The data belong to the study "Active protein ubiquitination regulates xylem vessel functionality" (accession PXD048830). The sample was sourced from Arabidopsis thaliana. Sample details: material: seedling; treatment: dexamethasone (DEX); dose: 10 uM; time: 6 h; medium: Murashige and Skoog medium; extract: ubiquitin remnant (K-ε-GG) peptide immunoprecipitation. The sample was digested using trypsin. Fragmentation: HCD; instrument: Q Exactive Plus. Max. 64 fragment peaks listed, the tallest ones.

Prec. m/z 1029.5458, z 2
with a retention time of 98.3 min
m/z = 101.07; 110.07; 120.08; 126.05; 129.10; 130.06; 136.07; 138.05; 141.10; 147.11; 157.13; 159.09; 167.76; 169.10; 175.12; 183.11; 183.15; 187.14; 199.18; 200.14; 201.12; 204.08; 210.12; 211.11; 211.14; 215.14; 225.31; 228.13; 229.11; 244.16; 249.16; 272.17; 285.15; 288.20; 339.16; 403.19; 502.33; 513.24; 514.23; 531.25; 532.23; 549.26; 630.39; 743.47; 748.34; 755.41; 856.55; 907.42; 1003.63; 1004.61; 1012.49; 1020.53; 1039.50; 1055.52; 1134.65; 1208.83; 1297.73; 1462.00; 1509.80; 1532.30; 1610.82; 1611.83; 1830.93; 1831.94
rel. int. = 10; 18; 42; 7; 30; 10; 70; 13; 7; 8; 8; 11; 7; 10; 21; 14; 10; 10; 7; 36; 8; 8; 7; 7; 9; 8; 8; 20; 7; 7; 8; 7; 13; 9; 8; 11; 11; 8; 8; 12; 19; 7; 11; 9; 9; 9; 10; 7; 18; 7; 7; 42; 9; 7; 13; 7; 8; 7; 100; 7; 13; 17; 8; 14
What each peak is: y1 +R (175.12), y2 +L (288.20), y4 +TI (502.33), y5 +Q (630.39), y6 +L (743.47), y7 +L (856.55), y8 +F (1003.63), y10 +YM (1297.73), y12 +PD (1509.80), y15 +GYT (1830.93), b2 +QV (228.13), b3 +G (285.15), b5 +YT (549.26), b2-H2O (210.12), b2-NH3 (211.11), b5-H2O (531.25), b5-NH3 (532.23), a1 (101.07), a2 (200.14), p-H2O 2+ (1020.53), TI-CO internal (187.14), TI internal (215.14), imm(F) (120.08), imm(Y) (136.07), y15 iso1 (1831.94)
Possible identities:
* QVGYTPDYMFLLQTILR | highly likely
Modified residues: none
Calculated monoisotopic mass: 2057.0656 Da
Bonds covered: 11 of 16
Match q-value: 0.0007
Order not shown by the fragments: Q1-V2, Y4-T5, P6-D7, Y8-M9, T14-I15